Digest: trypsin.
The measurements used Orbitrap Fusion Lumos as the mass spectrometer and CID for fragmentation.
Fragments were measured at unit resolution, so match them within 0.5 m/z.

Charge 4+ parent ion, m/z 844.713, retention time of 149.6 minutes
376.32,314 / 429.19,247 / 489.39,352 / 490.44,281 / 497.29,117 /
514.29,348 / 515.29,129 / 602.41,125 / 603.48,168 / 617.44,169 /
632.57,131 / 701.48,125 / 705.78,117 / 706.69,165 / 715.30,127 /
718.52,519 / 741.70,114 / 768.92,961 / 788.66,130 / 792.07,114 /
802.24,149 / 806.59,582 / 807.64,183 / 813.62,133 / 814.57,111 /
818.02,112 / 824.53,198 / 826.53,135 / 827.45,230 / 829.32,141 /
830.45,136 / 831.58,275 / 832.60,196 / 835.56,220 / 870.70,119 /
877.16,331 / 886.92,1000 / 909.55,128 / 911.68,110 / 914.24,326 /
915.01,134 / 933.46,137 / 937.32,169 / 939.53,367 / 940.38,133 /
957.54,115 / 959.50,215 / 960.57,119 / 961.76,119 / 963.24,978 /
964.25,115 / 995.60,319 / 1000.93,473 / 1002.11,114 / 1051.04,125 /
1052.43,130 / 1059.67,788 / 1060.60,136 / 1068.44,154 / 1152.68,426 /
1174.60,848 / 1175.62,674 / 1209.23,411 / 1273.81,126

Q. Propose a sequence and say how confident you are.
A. [TMT6plex]-K[TMT6plex]PGPPWAAFATDEYQWLQIDLNK[TMT6plex]
P(correct): 0.99
Could also be: none

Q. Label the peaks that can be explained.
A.
* 376.32 = y1
* 603.48 = y3
* 632.57 = b8++
* 701.48 = y4-NH3
* 718.52 = y4
* 741.70 = b10++ or b3
* 792.07 = b11++
* 831.58 = y5
* 914.24 = b13++
* 959.50 = y6
* 960.57 = y6 iso1
* 995.60 = b14++
* 1059.67 = b15++
* 1152.68 = b16++
* 1209.23 = b17++

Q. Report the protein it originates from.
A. Discoidin, CUB and LCCL domain-containing protein 2 (DCBLD2, Q96PD2), residues 335 to 357.